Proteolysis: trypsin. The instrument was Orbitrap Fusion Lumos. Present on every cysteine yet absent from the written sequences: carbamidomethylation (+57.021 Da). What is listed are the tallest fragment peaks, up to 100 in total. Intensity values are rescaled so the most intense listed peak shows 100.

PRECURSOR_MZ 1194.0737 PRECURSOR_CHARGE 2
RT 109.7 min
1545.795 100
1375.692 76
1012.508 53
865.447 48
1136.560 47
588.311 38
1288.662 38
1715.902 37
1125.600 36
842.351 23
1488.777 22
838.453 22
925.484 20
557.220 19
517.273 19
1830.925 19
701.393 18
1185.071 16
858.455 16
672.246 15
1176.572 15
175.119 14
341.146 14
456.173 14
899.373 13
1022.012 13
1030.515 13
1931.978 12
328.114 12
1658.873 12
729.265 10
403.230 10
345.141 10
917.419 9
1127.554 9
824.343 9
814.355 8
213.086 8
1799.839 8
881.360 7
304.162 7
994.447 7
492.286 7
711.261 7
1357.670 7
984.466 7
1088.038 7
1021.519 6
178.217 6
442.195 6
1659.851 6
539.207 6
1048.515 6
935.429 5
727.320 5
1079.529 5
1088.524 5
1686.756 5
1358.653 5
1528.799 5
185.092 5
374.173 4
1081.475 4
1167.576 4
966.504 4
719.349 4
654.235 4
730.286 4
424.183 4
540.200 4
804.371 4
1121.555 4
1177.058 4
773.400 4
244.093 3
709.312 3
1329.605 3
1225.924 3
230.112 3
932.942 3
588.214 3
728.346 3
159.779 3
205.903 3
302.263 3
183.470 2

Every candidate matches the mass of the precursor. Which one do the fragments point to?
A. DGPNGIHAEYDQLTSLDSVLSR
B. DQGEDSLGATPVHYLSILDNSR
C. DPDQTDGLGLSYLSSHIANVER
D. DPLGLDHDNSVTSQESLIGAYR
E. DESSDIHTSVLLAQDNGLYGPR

DPDQTDGLGLSYLSSHIANVER, listed as C. b and y ions with a match: 2 for A, 3 for B, 33 for C, 4 for D and 2 for E.

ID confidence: 99%
Peak annotations:
175.12  y1
304.16  y2
403.23  y3
517.27  y4
588.31  y5
701.39  y6
838.45  y7
925.48  y8
1012.51  y9
1125.60  y10
1288.66  y11
1375.69  y12
1488.78  y13
1545.80  y14
773.40  y14++
1658.87  y15
1715.90  y16
858.46  y16++
1830.93  y17
1931.98  y18
1030.52  y19++
1088.04  y20++
1136.56  y21++
213.09  b2
328.11  b3
456.17  b4
557.22  b5
672.25  b6
729.27  b7
842.35  b8
899.37  b9
1686.76  b16
1799.84  b17
1021.52  y19-H2O++
1022.01  y19-NH3++
1079.53  y20-NH3++
1127.55  y21-H2O++
539.21  b5-H2O
654.24  b6-H2O
711.26  b7-H2O
824.34  b8-H2O
881.36  b9-H2O
994.45  b10-H2O
1081.48  b11-H2O
185.09  a2
814.36  a8
1185.07  p-H2O++
230.11  int(QT)
244.09  int(DQ)
341.15  int(PDQ)
345.14  int(DQT)
442.20  int(PDQT)